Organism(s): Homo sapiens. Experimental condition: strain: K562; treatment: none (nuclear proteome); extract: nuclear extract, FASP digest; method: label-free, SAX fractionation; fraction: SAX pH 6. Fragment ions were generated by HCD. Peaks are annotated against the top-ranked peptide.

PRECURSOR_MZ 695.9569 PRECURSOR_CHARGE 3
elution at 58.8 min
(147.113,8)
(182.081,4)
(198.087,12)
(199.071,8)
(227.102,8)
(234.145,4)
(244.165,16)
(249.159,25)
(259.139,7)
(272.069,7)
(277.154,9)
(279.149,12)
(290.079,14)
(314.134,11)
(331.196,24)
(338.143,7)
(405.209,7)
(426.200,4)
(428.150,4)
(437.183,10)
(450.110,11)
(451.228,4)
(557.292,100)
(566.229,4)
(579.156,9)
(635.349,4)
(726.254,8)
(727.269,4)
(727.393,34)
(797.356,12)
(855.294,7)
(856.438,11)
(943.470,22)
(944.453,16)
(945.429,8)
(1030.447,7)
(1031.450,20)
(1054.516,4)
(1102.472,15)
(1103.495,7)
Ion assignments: 147.113 [y1 +K], 244.165 [y2 +P], 331.196 [y3 +S], 557.292 [y5 +PE], 279.149 [y5²⁺], 727.393 [y7 +GI], 856.438 [y8 +E], 943.470 [y9 +S], 277.154 [b2 +YI], 437.183 [b3 +C[Carbamidomethyl]], 566.229 [b4 +E], 726.254 [b5 +C[Carbamidomethyl]], 855.294 [b6 +E], 249.159 [a2], 227.102 [int(PE)], 272.069 [int(C[Carbamidomethyl]E-H2O)], 290.079 [int(C[Carbamidomethyl]E)], 314.134 [int(PES)], 450.110 [int(C[Carbamidomethyl]EC[Carbamidomethyl])], 579.156 [int(C[Carbamidomethyl]EC[Carbamidomethyl]E)]
Candidate peptides:
1) YIC[Carbamidomethyl]EC[Carbamidomethyl]EC[Carbamidomethyl]QSEGIPESPK (99%)
Theoretical neutral mass: 2084.8489 Da
Error: -0.0 ppm
Protein: Integrin beta-1 (ITGB1, P05556)
Position in protein: 460-476
Organism: Homo sapiens
Precursor neutral mass: 2084.849 Da
Residues the ladder does not order: Y1-I2, C7-Q8, G11-I12, P13-E14